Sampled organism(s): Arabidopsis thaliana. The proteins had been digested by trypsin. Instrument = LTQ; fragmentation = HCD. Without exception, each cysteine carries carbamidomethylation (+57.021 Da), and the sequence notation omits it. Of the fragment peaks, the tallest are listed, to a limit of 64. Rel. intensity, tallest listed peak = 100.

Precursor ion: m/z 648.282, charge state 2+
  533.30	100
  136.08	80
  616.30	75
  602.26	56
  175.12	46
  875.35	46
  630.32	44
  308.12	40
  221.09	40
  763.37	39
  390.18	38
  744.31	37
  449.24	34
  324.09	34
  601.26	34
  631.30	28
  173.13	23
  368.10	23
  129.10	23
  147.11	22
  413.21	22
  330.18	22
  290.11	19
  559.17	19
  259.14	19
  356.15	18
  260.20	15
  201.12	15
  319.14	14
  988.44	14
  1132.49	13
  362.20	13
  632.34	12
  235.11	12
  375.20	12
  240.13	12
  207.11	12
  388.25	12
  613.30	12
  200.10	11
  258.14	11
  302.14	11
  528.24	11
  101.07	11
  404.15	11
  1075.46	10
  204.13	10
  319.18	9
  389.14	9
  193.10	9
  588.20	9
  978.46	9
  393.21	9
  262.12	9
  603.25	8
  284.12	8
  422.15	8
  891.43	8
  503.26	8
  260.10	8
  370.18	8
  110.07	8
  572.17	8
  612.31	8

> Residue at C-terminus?
K, lysine.

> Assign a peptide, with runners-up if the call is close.
  YGSLMTDDHEK (confidence 99%)

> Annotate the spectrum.
mz,ion
110.07,Imm-H
129.10,y1-H2O
136.08,Imm-Y
147.11,y1
193.10,a2
221.09,b2
258.14,y2-H2O
290.11,b3-H2O
308.12,b3
413.21,y3
528.24,y4
744.31,y6
875.35,y7
988.44,y8
1075.46,y9
1132.49,y10

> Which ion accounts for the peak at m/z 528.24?
m/z 528.24 is due to y4, that is, the last 4 residues (DHEK), charge 1+.

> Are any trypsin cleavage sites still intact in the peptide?
No missed cleavages.